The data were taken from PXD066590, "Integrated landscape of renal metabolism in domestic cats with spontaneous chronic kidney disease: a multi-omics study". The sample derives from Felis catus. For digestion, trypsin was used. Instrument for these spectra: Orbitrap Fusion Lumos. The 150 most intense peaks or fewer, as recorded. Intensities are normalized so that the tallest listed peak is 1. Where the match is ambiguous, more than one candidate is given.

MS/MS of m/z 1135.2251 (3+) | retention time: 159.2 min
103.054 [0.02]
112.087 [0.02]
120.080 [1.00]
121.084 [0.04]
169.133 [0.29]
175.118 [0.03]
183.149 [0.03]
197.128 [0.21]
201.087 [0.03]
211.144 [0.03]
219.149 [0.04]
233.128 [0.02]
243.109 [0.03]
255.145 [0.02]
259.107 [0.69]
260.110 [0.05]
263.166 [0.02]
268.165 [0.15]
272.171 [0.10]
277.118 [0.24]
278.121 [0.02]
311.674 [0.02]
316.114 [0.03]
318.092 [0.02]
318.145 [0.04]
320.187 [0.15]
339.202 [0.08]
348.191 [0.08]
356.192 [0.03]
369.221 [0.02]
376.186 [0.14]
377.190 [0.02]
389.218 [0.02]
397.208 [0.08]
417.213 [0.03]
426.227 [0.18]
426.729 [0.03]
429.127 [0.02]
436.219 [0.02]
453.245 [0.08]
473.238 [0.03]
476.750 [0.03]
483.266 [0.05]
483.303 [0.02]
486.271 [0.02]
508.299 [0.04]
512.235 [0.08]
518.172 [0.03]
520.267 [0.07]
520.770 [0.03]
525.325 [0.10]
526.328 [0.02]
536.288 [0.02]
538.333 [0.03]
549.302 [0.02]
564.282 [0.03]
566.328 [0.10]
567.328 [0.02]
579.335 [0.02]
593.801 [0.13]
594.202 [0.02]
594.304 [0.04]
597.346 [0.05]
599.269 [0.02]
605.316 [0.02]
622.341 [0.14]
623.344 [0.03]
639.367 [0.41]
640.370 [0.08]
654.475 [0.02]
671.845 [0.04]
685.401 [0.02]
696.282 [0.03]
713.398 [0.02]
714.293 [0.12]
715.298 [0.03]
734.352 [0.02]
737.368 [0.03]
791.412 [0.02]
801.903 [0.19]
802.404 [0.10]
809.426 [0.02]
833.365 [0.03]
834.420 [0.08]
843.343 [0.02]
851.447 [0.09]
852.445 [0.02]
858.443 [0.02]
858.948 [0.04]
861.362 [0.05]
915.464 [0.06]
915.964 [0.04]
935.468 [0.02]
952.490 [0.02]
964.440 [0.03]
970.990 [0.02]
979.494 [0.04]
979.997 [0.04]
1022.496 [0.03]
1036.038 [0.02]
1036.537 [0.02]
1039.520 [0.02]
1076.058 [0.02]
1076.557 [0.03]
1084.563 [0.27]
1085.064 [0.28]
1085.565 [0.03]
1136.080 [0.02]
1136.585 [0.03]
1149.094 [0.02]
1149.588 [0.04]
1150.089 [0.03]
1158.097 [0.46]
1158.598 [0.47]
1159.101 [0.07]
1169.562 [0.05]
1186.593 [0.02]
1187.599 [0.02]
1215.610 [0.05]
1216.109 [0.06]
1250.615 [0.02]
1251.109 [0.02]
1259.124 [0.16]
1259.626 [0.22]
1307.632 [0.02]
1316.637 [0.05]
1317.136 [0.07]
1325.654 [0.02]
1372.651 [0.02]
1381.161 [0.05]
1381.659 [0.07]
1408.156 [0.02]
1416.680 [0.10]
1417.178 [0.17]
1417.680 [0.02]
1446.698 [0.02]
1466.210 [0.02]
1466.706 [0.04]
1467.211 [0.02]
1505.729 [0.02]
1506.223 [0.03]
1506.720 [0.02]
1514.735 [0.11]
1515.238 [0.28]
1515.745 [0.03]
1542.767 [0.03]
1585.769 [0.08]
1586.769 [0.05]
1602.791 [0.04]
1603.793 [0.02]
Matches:
1) [Acetyl]-SFVPVAEDSDFPIQNLPYGVFSTPDNPRPR, probability 99%
PTMs: acetylation on the N-terminus
Chemical formula: C155H227N39O48
Share of listed intensity explained: 91%
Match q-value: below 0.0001
Protein: Fumarylacetoacetase (FAH, A0ABI7ZMZ2)
Observed mass: 3402.653 Da
Stretches of unproven order: S1-F2, P17-Y18, G19-V20, P24-D25, P27-R28
Ion assignments:
ion	m/z
imm. F	120.080
b2-H2O	259.107
y20^2 iso1	1158.598
y20^2	1158.097
y5	639.367
internal VP-CO	169.133
y27^2 iso1	1515.238
y19^2 iso1	1085.064
y19^2	1084.563
b2	277.118
y22^2 iso1	1259.626
internal VP	197.128
y14^2	801.903
y7^2	426.227
y25^2 iso1	1417.178
y22^2	1259.124
y5^2	320.187
internal PVA	268.165
b3	376.186
y5-NH3	622.341
y10^2	593.801
y27^2	1514.735
y2	272.171
y4	525.325
internal PIQNL	566.328
y25^2	1416.680
y14^2 iso1	802.404
y7	851.447
internal PVAE	397.208
y5 iso1	640.370
a3	348.191
internal PIQN	453.245
internal PIQ	339.202
y7-NH3	834.420
internal PVAED	512.235
y14-NH3	1585.769
y24^2 iso1	1381.659
y20^2 iso2	1159.101
y23^2 iso1	1317.136
y9^2	520.267
y21^2 iso1	1216.109
y16^2	915.464
y23^2	1316.637
y10-NH3	1169.562
b2-H2O iso1	260.110
y14-NH3 iso1	1586.769
y21^2	1215.610
y24^2	1381.161
y12^2	671.845
y20-NH3^2	1149.588
y10^2 iso1	594.304
y17^2	979.494
y14	1602.791
y17^2 iso1	979.997
internal PYG	318.145
y4-NH3	508.299
y15^2 iso1	858.948
y26^2 iso1	1466.706
y16^2 iso1	915.964
imm. F iso1	121.084
internal PI-CO	183.149
y20-NH3^2 iso1	1150.089
y7^2 iso1	426.729
internal IQN	356.192
y8^2	476.750
y27^2 iso2	1515.745
y1	175.118
internal AE	201.087
y6-NH3	737.368
internal PYGVF	564.282
b4	473.238
internal PI	211.144
y19^2 iso2	1085.565
y9^2 iso1	520.770
y19-NH3^2 iso1	1076.557
y9-NH3	1022.496
internal QN	243.109
y5-NH3 iso1	623.344
internal PYGV	417.213
internal AED	316.114
internal PIQNL iso1	567.328
y14 iso1	1603.793
y22-NH3^2	1250.615
y5-NH3^2	311.674
y25^2 iso2	1417.680
y26^2	1466.210
y19-NH3^2	1076.058
internal PVAEDS	599.269
y18^2	1036.038
y17-NH3^2	970.990
y15^2	858.443
y23-H2O^2	1307.632
y22-NH3^2 iso1	1251.109
y4 iso1	526.328
y18^2 iso1	1036.537
y12-NH3	1325.654
y10	1186.593
y25-NH3^2	1408.156
y20-H2O^2	1149.094
imm. R-NH3	112.087
y7 iso1	852.445
y4^2	263.166
y10 iso1	1187.599
y8	952.490
y2-NH3	255.145
b3 iso1	377.190
internal DSD	318.092
b2 iso1	278.121
internal FPIQ	486.271
y26^2 iso2	1467.211
y8-NH3	935.468
y9	1039.520